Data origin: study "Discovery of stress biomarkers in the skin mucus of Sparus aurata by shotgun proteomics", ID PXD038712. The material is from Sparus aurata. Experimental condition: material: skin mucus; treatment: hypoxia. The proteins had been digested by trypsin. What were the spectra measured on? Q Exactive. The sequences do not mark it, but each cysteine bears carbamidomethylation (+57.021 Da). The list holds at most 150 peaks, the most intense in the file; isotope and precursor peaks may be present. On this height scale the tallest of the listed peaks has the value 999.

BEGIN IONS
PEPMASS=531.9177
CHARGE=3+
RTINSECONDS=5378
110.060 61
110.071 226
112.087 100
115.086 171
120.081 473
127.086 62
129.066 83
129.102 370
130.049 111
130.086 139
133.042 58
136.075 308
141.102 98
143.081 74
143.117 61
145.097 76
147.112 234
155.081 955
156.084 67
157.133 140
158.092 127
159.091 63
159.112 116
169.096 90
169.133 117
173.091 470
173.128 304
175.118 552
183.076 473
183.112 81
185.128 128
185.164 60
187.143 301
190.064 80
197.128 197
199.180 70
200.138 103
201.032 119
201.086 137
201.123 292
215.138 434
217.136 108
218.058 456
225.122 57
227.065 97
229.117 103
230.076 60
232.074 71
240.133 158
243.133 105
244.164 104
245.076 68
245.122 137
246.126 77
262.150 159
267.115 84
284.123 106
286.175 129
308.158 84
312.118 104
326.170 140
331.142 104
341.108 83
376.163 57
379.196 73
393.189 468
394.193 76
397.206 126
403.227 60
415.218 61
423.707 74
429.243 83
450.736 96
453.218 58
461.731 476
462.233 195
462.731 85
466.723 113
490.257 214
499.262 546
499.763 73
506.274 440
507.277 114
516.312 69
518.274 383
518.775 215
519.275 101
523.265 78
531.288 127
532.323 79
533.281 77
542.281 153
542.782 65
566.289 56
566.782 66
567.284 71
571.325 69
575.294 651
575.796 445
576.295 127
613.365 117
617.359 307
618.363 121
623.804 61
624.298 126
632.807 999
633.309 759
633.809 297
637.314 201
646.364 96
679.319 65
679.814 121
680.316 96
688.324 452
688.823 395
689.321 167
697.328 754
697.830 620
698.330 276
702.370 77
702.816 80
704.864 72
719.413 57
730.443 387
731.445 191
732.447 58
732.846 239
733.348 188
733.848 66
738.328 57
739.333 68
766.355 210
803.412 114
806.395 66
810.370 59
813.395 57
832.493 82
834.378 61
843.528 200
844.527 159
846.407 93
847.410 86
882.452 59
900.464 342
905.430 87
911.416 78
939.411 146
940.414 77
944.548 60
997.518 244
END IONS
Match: EAEDNIREMLMSR
Conf.: confident, 99%
Mods: none | Molecular formula: C63H108N20O24S2 | Theoretical neutral mass: 1592.7287 Da | Mass error: +1.6 ppm | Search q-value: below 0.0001 | Protein: Prefoldin subunit 1 (PFDN1, A0A671TU49) | Residues: 107-119 | Order not fixed by the main ion series: none
Assigned peaks: 112.087 R-NH3 immonium, 158.092 y1-NH3, 173.091 a2, 175.118 y1, 183.076 b2-H2O, 201.086 b2, 245.122 y2-NH3, 262.150 y2, 312.118 b3-H2O, 376.163 y3-NH3, 393.189 y3, 394.193 y3 isotope, 453.218 y7-NH3++, 461.731 y7++, 462.233 y7++ isotope, 462.731 y7++ 2nd isotope, 499.262 DNIR internal, 506.274 y4, 507.277 y4 isotope, 518.274 y8++, 518.775 y8++ isotope, 519.275 y8++ 2nd isotope, 566.289 y9-H2O++, 566.782 y9-NH3++, 567.284 y9-NH3++ isotope, 575.294 y9++, 575.796 y9++ isotope, 576.295 y9++ 2nd isotope, 623.804 y10-H2O++, 624.298 y10-NH3++, 632.807 y10++, 633.309 y10++ isotope, 633.809 y10++ 2nd isotope, 637.314 y5, 688.324 y11-H2O++, 688.823 y11-H2O++ isotope, 689.321 y11-H2O++ 2nd isotope, 697.328 y11++, 697.830 y11++ isotope, 698.330 y11++ 2nd isotope, 732.846 y12++, 733.348 y12++ isotope, 733.848 y12++ 2nd isotope, 766.355 y6, 810.370 b7-H2O, 905.430 y7-NH3, 939.411 b8-H2O, 940.414 b8-H2O isotope
Probably mixed in: GCILTLVER, 2+, precursor 530.79. Ions: 218.058 b2, 331.142 b3, 403.227 y3, 516.312 y4, 617.359 y5, 730.443 y6, 843.528 y7